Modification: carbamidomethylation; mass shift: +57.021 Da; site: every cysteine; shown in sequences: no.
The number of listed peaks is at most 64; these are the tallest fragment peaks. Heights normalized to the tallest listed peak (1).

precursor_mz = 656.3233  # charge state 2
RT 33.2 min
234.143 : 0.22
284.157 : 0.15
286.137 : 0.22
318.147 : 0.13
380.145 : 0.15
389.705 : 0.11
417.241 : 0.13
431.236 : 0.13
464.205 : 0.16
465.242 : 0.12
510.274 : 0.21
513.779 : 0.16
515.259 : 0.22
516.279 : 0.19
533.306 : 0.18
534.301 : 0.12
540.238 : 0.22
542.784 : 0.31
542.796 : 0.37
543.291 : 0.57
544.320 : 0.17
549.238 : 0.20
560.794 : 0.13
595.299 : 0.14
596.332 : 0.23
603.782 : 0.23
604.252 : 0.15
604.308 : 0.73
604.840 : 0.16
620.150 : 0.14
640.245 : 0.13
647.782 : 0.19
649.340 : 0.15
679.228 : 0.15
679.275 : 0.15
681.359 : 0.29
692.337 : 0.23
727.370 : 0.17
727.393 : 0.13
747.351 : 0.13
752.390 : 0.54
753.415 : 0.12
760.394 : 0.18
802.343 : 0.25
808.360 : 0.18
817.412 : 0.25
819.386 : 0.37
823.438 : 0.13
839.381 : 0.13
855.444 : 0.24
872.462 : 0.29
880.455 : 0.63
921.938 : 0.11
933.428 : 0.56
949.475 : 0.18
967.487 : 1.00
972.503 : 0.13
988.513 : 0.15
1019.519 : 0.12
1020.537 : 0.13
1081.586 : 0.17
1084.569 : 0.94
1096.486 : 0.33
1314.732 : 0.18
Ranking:
1. SASVSGAAYTEIR - 99%
PTMs: none | Elemental formula: C55H90N16O21 | Bonds covered: 6 of 12 | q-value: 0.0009 | Protein match: Serine/threonine-protein kinase ATR (ATR, Q13535) | Position in protein: 900-912
Assigned peaks: y3 at 417.241 | y12-17^2 at 604.308 | y5 at 681.359 | y6 at 752.390 | y7 at 823.438 | y8 at 880.455 | y9-18 at 949.475 | y9 at 967.487

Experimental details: Species sampled: Homo sapiens. The sample: strain: FreeStyle 293-F; material: cells; treatment: biotinylated GCGR agonist; dose: 1 µM; time: 10 min. Proteins were subjected to digestion with trypsin.